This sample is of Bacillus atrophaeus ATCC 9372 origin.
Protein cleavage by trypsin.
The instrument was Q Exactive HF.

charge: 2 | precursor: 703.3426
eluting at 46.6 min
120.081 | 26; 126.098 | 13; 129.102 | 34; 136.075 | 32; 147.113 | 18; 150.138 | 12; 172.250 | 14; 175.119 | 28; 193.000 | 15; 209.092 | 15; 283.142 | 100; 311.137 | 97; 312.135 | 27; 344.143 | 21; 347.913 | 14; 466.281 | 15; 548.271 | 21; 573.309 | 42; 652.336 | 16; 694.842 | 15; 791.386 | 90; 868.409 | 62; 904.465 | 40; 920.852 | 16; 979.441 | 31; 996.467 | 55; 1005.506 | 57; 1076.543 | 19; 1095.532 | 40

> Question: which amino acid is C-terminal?
It is lysine (K).

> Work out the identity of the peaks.
147.113 [y1 +K], 652.336 [y5], 868.409 [y7 +SE], 996.467 [y8 +Q], 1095.532 [y9 +V], 548.271 [y9++], 311.137 [b2 +YF], 129.102 [y1-H2O], 979.441 [y8-NH3], 283.142 [a2], 120.081 [imm F], 136.075 [imm Y]

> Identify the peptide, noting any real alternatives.
YFVQSEADRYK
How sure: 0.99

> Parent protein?
acylphosphatase (BATR1942_01425, A0ABM5LTS9), residues 19 to 29.

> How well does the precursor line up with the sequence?
Theory gives m/z 703.3410; the error is then +2.3 ppm.